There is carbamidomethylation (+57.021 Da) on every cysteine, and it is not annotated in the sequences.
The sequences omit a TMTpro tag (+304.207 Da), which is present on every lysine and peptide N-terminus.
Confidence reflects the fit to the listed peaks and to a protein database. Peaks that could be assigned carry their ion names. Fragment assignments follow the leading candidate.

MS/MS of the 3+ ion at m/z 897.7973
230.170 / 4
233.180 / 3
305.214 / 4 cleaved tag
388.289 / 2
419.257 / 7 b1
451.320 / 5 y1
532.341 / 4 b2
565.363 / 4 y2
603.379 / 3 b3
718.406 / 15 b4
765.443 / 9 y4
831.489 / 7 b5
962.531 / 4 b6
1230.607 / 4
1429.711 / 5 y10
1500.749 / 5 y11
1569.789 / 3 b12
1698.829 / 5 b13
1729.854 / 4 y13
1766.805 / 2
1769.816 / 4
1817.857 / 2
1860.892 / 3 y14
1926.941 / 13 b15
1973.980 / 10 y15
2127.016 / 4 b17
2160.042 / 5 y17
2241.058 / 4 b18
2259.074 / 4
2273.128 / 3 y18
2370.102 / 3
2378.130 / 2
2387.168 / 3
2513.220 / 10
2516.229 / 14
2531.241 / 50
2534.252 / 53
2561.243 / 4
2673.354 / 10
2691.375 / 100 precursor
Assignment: NIADLMTQAGVEELDAENK with a sodium ion in place of a proton (+21.982 Da); the site is not settled
Certainty: 0.90
From protein: Heat shock factor-binding protein 1 (Hsbp1, Q8K3X8) | Organism: Rattus norvegicus | Measured neutral mass: 2690.370 Da

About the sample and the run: The biological material was derived from Rattus norvegicus. Digestion enzyme: trypsin. The measurements were made on Q Exactive HF.